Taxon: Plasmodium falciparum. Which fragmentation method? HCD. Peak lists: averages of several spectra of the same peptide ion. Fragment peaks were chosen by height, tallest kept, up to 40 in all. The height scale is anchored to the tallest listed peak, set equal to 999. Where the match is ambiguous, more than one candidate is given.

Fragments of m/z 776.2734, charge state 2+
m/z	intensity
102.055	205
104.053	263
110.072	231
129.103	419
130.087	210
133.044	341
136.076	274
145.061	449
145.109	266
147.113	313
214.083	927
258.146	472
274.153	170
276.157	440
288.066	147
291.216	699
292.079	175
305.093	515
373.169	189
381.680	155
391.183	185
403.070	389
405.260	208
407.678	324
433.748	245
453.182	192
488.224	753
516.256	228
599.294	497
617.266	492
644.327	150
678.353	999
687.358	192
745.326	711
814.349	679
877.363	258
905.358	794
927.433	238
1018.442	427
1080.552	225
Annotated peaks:
y3 +C(cam)S(ph)G	403.070
b3 +(itraq4)-NND	488.224
b4 +E	617.266
b5 +Q	745.326
b6 +C(cam)	905.358
b7 +L	1018.442
y2-98	145.061
y3-98	305.093
a6	877.363
Imm-E	102.055
Imm-M	104.053
Imm-C(cam)	133.044
cleaved tag	145.109
Putative peptide: (itraq4)-NNDEQC(cam)LMC(cam)S(ph)G, 99%
Chemical formula: C52[13C]3H91N17[15N]O26PS3 | Calculated mass: 1550.5323 Da | Residues the ladder does not order: N1-D3, C9-G11